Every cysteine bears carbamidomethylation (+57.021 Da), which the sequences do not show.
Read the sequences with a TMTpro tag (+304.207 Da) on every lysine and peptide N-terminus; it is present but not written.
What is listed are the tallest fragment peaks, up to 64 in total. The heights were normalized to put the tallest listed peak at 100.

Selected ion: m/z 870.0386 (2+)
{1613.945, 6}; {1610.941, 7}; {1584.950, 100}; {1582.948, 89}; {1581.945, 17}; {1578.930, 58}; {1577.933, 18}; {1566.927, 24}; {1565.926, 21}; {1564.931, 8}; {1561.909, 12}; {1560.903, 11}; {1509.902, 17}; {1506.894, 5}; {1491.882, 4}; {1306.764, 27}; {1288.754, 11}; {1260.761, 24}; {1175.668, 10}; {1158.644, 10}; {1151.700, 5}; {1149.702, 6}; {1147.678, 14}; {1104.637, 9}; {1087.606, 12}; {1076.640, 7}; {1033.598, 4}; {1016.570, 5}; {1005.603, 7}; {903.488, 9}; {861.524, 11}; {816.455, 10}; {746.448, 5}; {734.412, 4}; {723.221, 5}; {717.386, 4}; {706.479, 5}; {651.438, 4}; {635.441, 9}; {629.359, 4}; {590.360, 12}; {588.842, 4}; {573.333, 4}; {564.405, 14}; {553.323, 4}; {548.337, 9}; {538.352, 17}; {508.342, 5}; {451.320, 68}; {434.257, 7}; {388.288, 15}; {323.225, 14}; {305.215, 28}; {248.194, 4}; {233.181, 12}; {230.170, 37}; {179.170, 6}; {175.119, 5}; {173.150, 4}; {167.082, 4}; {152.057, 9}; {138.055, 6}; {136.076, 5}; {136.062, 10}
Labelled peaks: tag ion at 305.22, b1 at 434.26, y1 at 451.32, y2 at 564.41, b2-NH3 at 573.33, b2 at 590.36, y3 at 635.44, y4 at 706.48, b4-NH3 at 717.39, b4 at 734.41, b5-NH3 at 816.46, p-NH3^2+ at 861.52, b6-NH3 at 903.49, a7 at 1005.60, b7-NH3 at 1016.57, b7 at 1033.60, a8 at 1076.64, b8-NH3 at 1087.61, b8 at 1104.64, a9 at 1147.68, b9-NH3 at 1158.64, b9 at 1175.67, a10 at 1260.76, b10 at 1288.75
Potential peptides:
1) ERSGVSLAALK (confidence 99%)
Monoisotopic mass: 1738.0598 Da
Matched intensity: 32%
Neutral mass: 1738.063 Da
Stretches of unproven order: S3-G4, V5-L7

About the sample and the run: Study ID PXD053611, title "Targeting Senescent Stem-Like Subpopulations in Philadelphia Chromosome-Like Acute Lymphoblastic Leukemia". organism=Mus musculus. Conditions of this sample: run type: fraction series; material: leukemia cells from xenograft; health: CRLF2-rearranged Ph-like B-cell acute lymphoblastic leukemia; treatment: ruxolitinib in vivo; extract: TiO2 phosphopeptide enrichment; mixed channels: ruxolitinib 0, 3, 7, 28, 56 days in two xenograft models; fraction: 11. Protein cleavage by trypsin. Spectra were acquired by HCD fragmentation; the instrument was Q Exactive HF.